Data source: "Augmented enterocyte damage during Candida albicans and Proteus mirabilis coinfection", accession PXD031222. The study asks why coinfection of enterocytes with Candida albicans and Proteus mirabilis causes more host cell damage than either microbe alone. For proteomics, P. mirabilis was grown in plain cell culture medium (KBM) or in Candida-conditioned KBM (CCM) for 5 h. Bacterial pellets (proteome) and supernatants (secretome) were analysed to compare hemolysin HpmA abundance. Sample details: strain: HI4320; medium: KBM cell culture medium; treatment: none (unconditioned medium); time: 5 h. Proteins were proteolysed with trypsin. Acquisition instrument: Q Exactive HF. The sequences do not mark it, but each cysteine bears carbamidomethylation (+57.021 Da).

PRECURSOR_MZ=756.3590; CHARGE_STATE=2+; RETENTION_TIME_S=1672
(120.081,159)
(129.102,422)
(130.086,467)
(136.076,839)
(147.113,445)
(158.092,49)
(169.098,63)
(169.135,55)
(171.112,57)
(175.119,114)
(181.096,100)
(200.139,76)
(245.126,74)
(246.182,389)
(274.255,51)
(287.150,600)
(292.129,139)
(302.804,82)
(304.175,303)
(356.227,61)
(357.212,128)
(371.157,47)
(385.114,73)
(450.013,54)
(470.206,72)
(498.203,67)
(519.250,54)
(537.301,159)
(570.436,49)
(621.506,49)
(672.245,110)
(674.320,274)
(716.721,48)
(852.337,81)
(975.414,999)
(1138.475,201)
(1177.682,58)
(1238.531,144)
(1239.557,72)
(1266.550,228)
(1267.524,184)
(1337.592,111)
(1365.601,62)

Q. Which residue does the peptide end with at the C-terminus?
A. Lysine, written K.

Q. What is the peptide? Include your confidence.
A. FRPGTDEGDYQVK
Certainty: 99%

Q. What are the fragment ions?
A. 120.08 (imm(F)), 129.10 (y1-H2O), 130.09 (y1-NH3), 136.08 (imm(Y)), 147.11 (y1), 246.18 (y2), 287.15 (b2-NH3), 292.13 (int(YQ)), 304.18 (b2), 356.23 (y3-H2O), 357.21 (y3-NH3), 371.16 (int(PGTD)), 537.30 (y4), 674.32 (b6), 975.41 (b9), 1138.48 (b10), 1238.53 (a11), 1266.55 (b11), 1365.60 (b12)